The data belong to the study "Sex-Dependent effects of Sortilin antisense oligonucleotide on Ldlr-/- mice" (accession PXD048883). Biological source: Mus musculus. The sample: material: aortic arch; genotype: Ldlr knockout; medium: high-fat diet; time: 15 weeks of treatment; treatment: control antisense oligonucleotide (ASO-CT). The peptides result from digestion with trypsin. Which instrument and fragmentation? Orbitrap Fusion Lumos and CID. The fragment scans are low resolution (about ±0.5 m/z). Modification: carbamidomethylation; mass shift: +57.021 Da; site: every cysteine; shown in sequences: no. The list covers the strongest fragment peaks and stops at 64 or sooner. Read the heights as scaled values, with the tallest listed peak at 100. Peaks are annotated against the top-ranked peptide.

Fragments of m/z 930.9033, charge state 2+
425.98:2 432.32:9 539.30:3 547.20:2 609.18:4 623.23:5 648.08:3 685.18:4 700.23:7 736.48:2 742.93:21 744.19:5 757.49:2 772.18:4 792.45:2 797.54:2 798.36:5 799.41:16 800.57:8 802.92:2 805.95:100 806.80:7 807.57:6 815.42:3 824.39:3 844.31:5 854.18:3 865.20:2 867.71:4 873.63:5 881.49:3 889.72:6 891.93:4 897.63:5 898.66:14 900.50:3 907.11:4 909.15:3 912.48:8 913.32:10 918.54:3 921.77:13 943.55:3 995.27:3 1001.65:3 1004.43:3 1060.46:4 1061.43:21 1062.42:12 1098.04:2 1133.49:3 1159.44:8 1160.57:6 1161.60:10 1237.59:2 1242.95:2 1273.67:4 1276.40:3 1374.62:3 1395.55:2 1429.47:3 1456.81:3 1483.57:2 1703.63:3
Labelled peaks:
432.32 y4
547.20 y5
844.31 y8
1133.49 y11
1456.81 y13
805.95 y15++
815.42 b7
1429.47 b13
700.23 a6
921.77 parent-H2O++
Top candidate: YSPGYCSSDSPLDSPTK
Probability: 99%
Formula: C79H117N19O31S
Calculated monoisotopic mass: 1859.7884 Da
Explained intensity: 35%
Bonds covered: 7 of 16
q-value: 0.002
Protein's organism: Mus musculus
Neutral mass: 1859.792 Da